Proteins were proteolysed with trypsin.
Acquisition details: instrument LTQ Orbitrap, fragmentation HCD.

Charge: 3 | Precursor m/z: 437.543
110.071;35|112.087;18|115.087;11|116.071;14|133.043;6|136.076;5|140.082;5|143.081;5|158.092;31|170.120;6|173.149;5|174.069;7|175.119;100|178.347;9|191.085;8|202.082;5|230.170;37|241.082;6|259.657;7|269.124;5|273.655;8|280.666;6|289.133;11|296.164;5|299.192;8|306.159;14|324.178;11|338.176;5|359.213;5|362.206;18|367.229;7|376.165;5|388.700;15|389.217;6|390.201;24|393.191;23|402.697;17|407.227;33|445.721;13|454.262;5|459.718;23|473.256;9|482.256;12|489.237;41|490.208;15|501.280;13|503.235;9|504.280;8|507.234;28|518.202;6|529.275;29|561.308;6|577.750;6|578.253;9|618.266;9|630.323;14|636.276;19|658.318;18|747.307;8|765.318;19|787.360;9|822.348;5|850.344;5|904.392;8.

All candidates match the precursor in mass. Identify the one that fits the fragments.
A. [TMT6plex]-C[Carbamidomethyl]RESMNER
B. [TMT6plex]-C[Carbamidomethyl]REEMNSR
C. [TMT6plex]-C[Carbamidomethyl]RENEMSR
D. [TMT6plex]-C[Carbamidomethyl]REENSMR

Choice D ([TMT6plex]-C[Carbamidomethyl]REENSMR).

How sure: near certain
Ions assigned:
175.119: y1
230.170: tag ion
158.092: y1-NH3
529.275: b2-NH3
507.234: y4
390.201: b1
459.718: b5^2
393.191: y3
765.318: y6
636.276: y5
112.087: immonium R-NH3
658.318: b3-NH3
362.206: a1
402.697: b4^2
490.208: y4-NH3
306.159: y2
289.133: y2-NH3
618.266: y5-H2O
503.235: b6^2
787.360: b4-NH3
904.392: y7-NH3
273.655: b2^2
747.307: y6-H2O
133.043: immonium C(cam)
202.082: int(NS)
338.176: b3^2
376.165: y3-NH3